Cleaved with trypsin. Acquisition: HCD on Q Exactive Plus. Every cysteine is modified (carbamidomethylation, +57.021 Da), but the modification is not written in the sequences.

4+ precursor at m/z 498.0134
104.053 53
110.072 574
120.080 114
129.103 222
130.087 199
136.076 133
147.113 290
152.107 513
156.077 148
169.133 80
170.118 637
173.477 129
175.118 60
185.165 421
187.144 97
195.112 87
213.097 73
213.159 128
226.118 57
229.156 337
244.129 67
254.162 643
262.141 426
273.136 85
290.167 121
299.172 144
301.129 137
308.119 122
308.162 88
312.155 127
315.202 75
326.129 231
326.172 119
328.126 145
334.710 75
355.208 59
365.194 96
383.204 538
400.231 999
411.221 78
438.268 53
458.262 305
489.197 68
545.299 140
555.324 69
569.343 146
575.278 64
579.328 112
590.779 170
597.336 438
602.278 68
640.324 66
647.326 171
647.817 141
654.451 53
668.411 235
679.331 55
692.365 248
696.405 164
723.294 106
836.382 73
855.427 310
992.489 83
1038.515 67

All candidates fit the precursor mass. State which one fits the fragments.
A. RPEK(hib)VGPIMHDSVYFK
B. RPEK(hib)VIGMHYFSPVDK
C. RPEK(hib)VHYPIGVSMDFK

The answer is B. b and y ions matched in the spectrum: 8 for A, 14 for B and 8 for C.

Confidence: good
Peak annotations: b2 (254.162), immonium H (110.072), b3 (383.204), b4 (597.336), y2 (262.141), int(VI-CO) (185.165), y7 (855.427), y4 (458.262), y1 (147.113), y6 (692.365), a5 (668.411), int(GMH) (326.129), y1-H2O (129.103), y1-NH3 (130.087), y11^2 (647.326), y10^2 (590.779), b5 (696.405), a4 (569.343), b4^2 (299.172), y5 (545.299), int(HY) (301.129), immonium Y (136.076), int(VI) (213.159), int(PVD) (312.155), b4-H2O^2 (290.167), immonium F (120.080), b4-H2O (579.328), b3-H2O (365.194), int(HY-CO) (273.136), y8 (992.489), y2-H2O (244.129), a3 (355.208), immonium M (104.053)